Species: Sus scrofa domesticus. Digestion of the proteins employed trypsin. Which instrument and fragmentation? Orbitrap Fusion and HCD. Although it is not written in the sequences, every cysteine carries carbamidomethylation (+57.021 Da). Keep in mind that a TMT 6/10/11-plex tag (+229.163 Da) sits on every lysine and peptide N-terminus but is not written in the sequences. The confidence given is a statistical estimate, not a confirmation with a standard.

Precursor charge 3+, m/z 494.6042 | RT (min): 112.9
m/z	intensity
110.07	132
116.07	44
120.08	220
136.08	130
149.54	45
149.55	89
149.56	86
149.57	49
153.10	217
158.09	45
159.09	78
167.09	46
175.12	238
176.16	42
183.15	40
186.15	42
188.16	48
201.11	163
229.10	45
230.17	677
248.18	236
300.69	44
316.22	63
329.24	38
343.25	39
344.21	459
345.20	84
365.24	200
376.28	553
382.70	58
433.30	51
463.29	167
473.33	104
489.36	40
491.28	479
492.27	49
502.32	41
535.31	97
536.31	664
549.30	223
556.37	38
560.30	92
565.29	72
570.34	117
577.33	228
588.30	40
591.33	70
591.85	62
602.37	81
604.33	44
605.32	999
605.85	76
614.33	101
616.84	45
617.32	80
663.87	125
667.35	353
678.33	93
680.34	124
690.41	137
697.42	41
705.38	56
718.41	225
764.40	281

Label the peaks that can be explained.
y1+ +K (376.28), y2+ +C (536.31), y3+ +M (667.35), y4+ +P (764.40), y4++ (382.70), b1+ +N (344.21), b2+ +F (491.28), b3+ +N (605.32), b4+ +L (718.41), b3-NH3+ (588.30), a1+ (316.22), a2+ (463.29), a3+ (577.33), a4+ (690.41), internal-PM-CO (201.11), internal-PM (229.10), immonium F (120.08), cleaved tag (230.17)

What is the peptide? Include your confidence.
1. NFNLPMCK (prob. 99%)